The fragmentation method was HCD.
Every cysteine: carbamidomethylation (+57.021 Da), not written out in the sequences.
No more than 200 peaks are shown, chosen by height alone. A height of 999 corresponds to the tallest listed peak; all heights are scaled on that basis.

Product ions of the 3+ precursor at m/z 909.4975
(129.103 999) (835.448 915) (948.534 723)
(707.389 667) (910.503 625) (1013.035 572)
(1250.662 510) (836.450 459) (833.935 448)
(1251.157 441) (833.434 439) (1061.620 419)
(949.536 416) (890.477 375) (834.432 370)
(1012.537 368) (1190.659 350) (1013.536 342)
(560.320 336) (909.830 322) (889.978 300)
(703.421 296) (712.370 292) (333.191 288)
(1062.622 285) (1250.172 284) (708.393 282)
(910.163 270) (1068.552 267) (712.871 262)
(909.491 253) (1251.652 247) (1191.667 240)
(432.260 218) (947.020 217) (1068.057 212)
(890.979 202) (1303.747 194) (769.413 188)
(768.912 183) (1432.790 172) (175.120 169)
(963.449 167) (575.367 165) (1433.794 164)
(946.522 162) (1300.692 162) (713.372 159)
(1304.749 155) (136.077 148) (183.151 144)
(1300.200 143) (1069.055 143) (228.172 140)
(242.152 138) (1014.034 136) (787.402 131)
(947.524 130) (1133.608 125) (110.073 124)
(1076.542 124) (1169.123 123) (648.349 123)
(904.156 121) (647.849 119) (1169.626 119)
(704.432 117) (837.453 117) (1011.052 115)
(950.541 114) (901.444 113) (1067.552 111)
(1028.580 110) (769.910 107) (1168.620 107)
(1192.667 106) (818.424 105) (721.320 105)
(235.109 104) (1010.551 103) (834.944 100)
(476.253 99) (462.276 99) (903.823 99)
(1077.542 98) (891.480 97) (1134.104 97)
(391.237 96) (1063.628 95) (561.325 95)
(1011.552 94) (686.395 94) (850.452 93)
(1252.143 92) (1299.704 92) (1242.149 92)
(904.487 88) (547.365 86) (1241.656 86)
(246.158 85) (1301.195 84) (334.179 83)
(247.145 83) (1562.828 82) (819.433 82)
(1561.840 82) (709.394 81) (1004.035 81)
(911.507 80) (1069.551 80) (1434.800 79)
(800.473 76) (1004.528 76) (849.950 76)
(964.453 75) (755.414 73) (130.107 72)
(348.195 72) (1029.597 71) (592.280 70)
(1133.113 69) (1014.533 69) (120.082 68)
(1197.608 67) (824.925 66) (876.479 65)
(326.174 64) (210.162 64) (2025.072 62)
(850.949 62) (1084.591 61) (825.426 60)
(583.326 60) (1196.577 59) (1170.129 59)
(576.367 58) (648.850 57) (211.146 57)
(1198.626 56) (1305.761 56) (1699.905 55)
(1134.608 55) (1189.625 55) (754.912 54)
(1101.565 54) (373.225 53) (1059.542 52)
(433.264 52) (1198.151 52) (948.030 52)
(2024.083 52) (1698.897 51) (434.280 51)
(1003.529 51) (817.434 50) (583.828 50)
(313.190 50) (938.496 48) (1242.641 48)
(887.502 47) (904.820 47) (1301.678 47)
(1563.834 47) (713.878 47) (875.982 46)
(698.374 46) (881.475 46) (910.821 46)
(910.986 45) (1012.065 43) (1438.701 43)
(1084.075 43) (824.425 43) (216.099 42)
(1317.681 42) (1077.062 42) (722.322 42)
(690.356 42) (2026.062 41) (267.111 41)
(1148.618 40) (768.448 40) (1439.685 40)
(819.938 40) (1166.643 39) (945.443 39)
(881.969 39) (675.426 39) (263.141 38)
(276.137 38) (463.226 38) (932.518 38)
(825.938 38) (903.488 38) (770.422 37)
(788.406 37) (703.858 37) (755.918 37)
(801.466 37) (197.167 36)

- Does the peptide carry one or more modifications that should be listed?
  Modifications to report: none.

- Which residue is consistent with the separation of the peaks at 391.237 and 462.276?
  Observed difference: 71.039. Matching residue: alanine (A). Residue mass: 71.037.

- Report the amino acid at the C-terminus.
  Arginine, R.

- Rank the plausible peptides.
  KVYALQPLDHEELELLQFQVSAR
Conf.: high

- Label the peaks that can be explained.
  y1 175.120
y2 246.158
y3 333.191
y4 432.260
y5 560.320
y6 707.389
y7 835.448
y8 948.534
y9 1061.620
y10 1190.659
y11 1303.747
y12 1432.790
y13 1561.840
y14 1698.897
y14^2+ 849.950
y17^2+ 1012.537
y19^2+ 1133.113
y20^2+ 1168.620
y22^2+ 1299.704
b2 228.172
b3 391.237
b4 462.276
b6 703.421
b7 800.473
b9 1028.580
b10^2+ 583.326
b11^2+ 647.849
b12^2+ 712.370
b13^2+ 768.912
b14^2+ 833.434
b15^2+ 889.978
b16^2+ 946.522
b17^2+ 1010.551
b18^2+ 1084.075
y6-17 690.356
y7-18 817.434
y7-17 818.424
y17-18^2+ 1003.529
y18-18^2+ 1067.552
y18-17^2+ 1068.057
y21-17^2+ 1241.656
b2-18 210.162
b2-17 211.146
b3-18 373.225
b6-17 686.395
b10-17 1148.618
b12-17^2+ 703.858
b14-18^2+ 824.425
b14-17^2+ 824.925
a4 434.280
a6 675.426
precursor-18^3+ 903.488
precursor-17^3+ 903.823
precursor^3+ 909.491
int(YA) 235.109
int(LQ) 242.152
int(VY) 263.141
int(HE) 267.111
int(QF) 276.137
int(ALQ) 313.190
int(PLD) 326.174
int(VYA) 334.179
int(YAL) 348.195
int(YALQ) 476.253
int(PLDHE) 592.280
int(PLDHEE) 721.320
imm(H) 110.073
imm(F) 120.082
imm(Y) 136.077
y4 M+1 433.264
y5 M+1 561.325
b10^2+ M+1 583.828
b11^2+ M+1 648.349
b11^2+ M+2 648.850
y6 M+1 708.393
y6 M+2 709.394
b12^2+ M+1 712.871
b12^2+ M+2 713.372
b12^2+ M+3 713.878
int(PLDHEE) M+1 722.322
b13^2+ M+1 769.413
b13^2+ M+2 769.910
y7-17 M+1 819.433
b14-17^2+ M+1 825.426
b14^2+ M+1 833.935
b14^2+ M+2 834.432
y7 M+1 836.450
y7 M+2 837.453
y14^2+ M+1 850.452
y14^2+ M+2 850.949
b15^2+ M+1 890.477
b15^2+ M+2 890.979
b15^2+ M+3 891.480
precursor-17^3+ M+1 904.156
precursor-17^3+ M+2 904.487
precursor-17^3+ M+3 904.820
precursor^3+ M+1 909.830
precursor^3+ M+2 910.163
precursor^3+ M+3 910.503
b16^2+ M+1 947.020
b16^2+ M+2 947.524
b16^2+ M+3 948.030
y8 M+1 949.536
y8 M+2 950.541
y17-18^2+ M+1 1004.035
y17-18^2+ M+2 1004.528
b17^2+ M+1 1011.052
b17^2+ M+2 1011.552
y17^2+ M+1 1013.035
y17^2+ M+2 1013.536
y17^2+ M+3 1014.034
y9 M+1 1062.622
y9 M+2 1063.628
y18-17^2+ M+1 1068.552
y18-17^2+ M+2 1069.055
y18-17^2+ M+3 1069.551
y19^2+ M+1 1133.608
y19^2+ M+2 1134.104
y19^2+ M+3 1134.608
y20^2+ M+1 1169.123
y20^2+ M+2 1169.626
y20^2+ M+3 1170.129
y10 M+1 1191.667
y10 M+2 1192.667
y21-17^2+ M+1 1242.149
y21-17^2+ M+2 1242.641
y22^2+ M+1 1300.200
y22^2+ M+2 1300.692
y22^2+ M+3 1301.195
y11 M+1 1304.749
y11 M+2 1305.761
y12 M+1 1433.794
y12 M+2 1434.800
y14 M+1 1699.905